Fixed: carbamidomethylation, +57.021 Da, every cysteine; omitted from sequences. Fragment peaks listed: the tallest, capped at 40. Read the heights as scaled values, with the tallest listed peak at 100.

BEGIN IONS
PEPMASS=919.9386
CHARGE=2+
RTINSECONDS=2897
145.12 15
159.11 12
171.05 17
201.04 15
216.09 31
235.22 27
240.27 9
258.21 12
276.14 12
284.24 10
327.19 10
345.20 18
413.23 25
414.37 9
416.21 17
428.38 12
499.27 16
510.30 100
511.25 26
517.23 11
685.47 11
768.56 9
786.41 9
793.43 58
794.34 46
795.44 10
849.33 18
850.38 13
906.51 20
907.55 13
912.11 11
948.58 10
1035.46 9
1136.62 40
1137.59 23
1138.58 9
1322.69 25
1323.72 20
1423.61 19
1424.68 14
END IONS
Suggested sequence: SGAQ(+0.98)ATWTELPWPHEK (0.99)
Formula: C84H119N21O26
Calculated monoisotopic mass: 1837.8635 Da
Precursor error: -0.5 ppm
Share of listed intensity explained: 73%
Backbone bonds with an ion: 12 of 15
Measured neutral mass: 1837.863 Da
Fragment matches: 510.30 y4; 793.43 y6; 1136.62 y9; 216.09 b3; 511.25 y4 iso1; 413.23 y3; 1322.69 y10; 1137.59 y9 iso1; 906.51 y7; 1323.72 y10 iso1; 1423.61 y11; 345.20 b4; 416.21 b5; 499.27 b6-H2O; 145.12 b2; 1424.68 y11 iso1; 907.55 y7 iso1; 159.11 immonium W; 258.21 y2-H2O; 276.14 y2; 517.23 b6; 685.47 b7-H2O; 327.19 b4-H2O; 786.41 b8-H2O; 1035.46 y8; 414.37 y3 iso1

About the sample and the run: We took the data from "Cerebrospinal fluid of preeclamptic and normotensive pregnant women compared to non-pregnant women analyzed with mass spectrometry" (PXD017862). The sample is from Homo sapiens. Sample conditions: material: cerebrospinal fluid; clinical group: non-pregnant. Proteolysis was carried out with trypsin. The peptide ions were fragmented by HCD; the mass spectrometer was Orbitrap Fusion Lumos. Low-resolution MS/MS; allow 0.5 m/z on fragment masses.